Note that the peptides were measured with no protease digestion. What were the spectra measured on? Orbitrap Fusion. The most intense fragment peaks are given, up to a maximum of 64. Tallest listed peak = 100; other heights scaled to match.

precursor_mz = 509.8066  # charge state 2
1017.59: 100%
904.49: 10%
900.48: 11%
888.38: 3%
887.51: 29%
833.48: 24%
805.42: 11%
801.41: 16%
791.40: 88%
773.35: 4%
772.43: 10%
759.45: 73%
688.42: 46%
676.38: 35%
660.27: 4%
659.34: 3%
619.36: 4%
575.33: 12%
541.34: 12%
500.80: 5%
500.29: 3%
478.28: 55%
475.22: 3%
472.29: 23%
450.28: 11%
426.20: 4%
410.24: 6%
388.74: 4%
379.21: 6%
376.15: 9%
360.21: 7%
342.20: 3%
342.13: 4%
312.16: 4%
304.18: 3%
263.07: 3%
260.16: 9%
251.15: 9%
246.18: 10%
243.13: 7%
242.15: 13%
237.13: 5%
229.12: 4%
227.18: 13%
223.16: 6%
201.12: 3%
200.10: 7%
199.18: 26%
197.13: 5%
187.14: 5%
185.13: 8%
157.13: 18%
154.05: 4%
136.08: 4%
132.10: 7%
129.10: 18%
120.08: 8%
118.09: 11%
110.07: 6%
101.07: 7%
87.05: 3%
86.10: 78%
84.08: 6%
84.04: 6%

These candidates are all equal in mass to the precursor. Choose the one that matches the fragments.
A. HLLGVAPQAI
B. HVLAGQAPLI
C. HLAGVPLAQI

C (HLAGVPLAQI). Totals of matched b and y ions: 4 for A, 5 for B and 10 for C.

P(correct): 99%
Assignments: 86.10 Imm-L/I | 759.45 b8 | 478.28 b5 | 688.42 b7 | 887.51 b9 | 242.15 y2-H2O | 541.34 y5 | 575.33 b6 | 450.28 a5 | 260.16 y2 | 251.15 b2 | 132.10 y1 | 243.13 y2-NH3 | 101.07 Imm-Q | 110.07 Imm-H | 223.16 a2 | 379.21 b4 | 410.24 PLAQ internal | 84.04 Imm-Q-NH3 | 500.80 precursor-H2O^2+ | 304.18 b3-H2O
Another precursor seems to contribute: LLDGFPRTV (2+, m/z 509.29): 118.09 y1 | 227.18 b2 | 342.20 b3 | 472.29 y4 | 619.36 y5 | 676.38 y6 | 791.40 y7 | 904.49 y8